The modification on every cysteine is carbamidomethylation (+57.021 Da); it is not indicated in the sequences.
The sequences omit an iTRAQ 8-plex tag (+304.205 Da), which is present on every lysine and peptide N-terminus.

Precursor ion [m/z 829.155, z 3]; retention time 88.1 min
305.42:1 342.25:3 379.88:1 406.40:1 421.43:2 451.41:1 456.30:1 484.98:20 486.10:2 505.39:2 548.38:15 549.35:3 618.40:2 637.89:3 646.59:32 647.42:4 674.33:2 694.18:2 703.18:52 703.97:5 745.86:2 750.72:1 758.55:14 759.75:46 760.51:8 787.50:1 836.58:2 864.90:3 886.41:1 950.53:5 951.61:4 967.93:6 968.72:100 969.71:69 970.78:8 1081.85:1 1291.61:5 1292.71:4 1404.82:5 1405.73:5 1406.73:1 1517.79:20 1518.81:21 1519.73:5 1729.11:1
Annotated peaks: 548.38: y2 +PK, 758.55: y4 +PI, 968.72: y6 +PL, 484.98: y6++, 618.40: b3 +TVL, 836.58: b4 +W[Dioxidation], 950.53: b5 +N, 1291.61: b8 +PED, 646.59: b8++, 1404.82: b9 +L, 703.18: b9++, 1517.79: b10 +I, 759.75: b10++, 864.90: b12++ +PL, 1518.81: y11-NH3, 549.35: y2 13C, 1292.71: b8 13C, 1405.73: b9 13C, 1519.73: y11-NH3 13C
Proposed peptide: TVLW[Dioxidation]NPEDLIPLPIPK
Assignment confidence: 0.90
Monoisotopic mass: 2484.4453 Da | Matched intensity: 73% | Bond coverage: 8 of 15

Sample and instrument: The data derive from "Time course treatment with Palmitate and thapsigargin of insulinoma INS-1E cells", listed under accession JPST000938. This sample is of Rattus rattus origin. Experimental condition: material: INS-1E insulinoma cells; strain: INS-1E. The proteins underwent trypsin digestion. Tandem mass spectra were obtained on LTQ Orbitrap Velos by means of CID fragmentation. Low-resolution MS/MS; allow 0.5 m/z on fragment masses.